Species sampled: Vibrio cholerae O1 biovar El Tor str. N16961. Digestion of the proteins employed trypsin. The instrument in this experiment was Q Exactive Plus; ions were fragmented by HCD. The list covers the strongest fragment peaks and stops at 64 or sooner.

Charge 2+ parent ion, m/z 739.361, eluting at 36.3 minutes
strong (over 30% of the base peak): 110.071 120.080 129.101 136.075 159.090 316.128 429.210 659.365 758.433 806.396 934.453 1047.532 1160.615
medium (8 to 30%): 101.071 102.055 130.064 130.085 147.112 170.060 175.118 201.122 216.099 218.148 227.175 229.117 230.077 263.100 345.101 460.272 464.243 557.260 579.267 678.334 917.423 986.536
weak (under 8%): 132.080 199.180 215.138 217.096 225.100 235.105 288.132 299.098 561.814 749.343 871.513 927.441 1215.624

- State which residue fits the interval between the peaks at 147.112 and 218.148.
  That is a gap of 71.036, so it matches alanine (A) (residue mass 71.037).

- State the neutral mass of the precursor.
  Computed: 1476.707 Da. Method: (m/z − 1.00728) × 2.

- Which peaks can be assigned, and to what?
  y1 +K = 147.112, y2 +A = 218.148, y4 +LE = 460.272, y6 +AQ = 659.365, y7 +V = 758.433, y8 +L = 871.513, y9 +D = 986.536, b2 +FD = 263.100, y1-H2O = 129.101, y1-NH3 = 130.085, y2-NH3 = 201.122, a2 = 235.105, int(DND) = 345.101, Q immonium = 101.071, E immonium = 102.055, F immonium = 120.080

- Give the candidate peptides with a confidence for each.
  FDNDDLVAQLEAK
Assignment confidence: very high
Also possible: none in contention

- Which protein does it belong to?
  4-hydroxy-3-methylbut-2-en-1-yl diphosphate synthase (flavodoxin) (ispG, Q9KTX1), residues 340 to 352.

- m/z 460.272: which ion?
  For m/z 460.272, the assignment is y4: the last 4 residues (LEAK), charge 1+.